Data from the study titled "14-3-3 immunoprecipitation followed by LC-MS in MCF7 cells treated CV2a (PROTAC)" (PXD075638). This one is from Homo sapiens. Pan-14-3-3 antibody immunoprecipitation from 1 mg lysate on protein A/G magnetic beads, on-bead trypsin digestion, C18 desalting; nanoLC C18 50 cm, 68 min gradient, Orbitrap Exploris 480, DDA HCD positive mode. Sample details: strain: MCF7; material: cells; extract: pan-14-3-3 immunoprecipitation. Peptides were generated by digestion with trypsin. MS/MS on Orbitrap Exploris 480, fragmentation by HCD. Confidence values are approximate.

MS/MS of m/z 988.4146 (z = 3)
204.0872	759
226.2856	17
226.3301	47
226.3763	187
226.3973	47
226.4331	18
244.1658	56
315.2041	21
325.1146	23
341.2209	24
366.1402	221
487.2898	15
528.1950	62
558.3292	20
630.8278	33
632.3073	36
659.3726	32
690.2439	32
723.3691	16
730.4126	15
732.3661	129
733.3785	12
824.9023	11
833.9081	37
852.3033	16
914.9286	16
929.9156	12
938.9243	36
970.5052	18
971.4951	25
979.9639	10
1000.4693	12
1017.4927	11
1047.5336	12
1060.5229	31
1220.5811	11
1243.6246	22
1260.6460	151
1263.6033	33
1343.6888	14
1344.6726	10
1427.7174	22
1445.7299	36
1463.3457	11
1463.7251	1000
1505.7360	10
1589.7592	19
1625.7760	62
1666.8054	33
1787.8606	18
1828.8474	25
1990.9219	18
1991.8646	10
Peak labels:
  244.17 y2
  315.20 y3
  487.29 y5
  558.33 y6
  659.37 y7
  730.41 y8
  1060.52 y11
  1017.49 b11
  1000.47 b11-NH3
  204.09 HexNAc oxonium
  366.14 HexHexNAc oxonium
  528.20 Hex2HexNAc oxonium
  630.83 Y0²⁺
  732.37 Y1²⁺
  833.91 Y2²⁺
  914.93 Y3²⁺
  1260.65 Y0
  1463.73 Y1
  1666.81 Y2
  1828.85 Y3
  1990.92 Y4
Likeliest peptide: SISEN(HexNAc2Hex8)ATATAAPK
Reliability: 90%
Monoisotopic mass: 2962.2171 Da | Explained intensity: 75% | Bond coverage: 7 of 12 | Protein match: SUN domain-containing ossification factor (SUCO, Q9UBS9) | Residues: 526-538 | Taxon: Homo sapiens